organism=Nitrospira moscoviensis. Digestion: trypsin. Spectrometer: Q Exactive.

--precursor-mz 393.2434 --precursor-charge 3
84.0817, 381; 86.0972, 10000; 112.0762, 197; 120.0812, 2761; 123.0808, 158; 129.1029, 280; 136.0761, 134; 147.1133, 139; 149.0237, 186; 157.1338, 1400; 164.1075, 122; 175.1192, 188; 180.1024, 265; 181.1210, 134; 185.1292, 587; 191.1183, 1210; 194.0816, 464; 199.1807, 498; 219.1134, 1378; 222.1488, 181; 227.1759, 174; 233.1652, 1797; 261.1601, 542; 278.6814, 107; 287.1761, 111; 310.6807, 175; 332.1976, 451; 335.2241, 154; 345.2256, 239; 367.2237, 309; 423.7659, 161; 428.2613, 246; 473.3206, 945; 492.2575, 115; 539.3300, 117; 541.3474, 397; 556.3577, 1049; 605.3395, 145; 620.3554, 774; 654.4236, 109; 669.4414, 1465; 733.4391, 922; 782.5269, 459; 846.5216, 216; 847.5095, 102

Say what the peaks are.
y1 = 147.11, y4 = 473.32, y5 = 620.36, y5++ = 310.68, y6 = 733.44, y6++ = 367.22, y7 = 846.52, y7++ = 423.77, b2 = 185.13, b3 = 332.20, y1-H2O = 129.10, y5-CH4SO = 556.36, y5-CH4SO++ = 278.68, y6-CH4SO = 669.44, y6-CH4SO++ = 335.22, y7-CH4SO = 782.53, a2 = 157.13, int(AF-CO) = 191.12, int(II-CO) = 199.18, int(AF) = 219.11, int(II) = 227.18, int(FI-CO) = 233.17, int(FI) = 261.16, imm K-NH3 = 84.08, imm L/I = 86.10, imm F = 120.08

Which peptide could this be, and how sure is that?
IAFIIM(+15.99)GLRK [very high]

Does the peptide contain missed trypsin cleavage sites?
1, located after R9.

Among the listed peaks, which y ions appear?
y1, y4, y5, y6 and y7.

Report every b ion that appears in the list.
b2 and b3.

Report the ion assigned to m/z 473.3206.
m/z 473.3206 corresponds to y4, i.e. the last 4 residues (GLRK), charge 1+.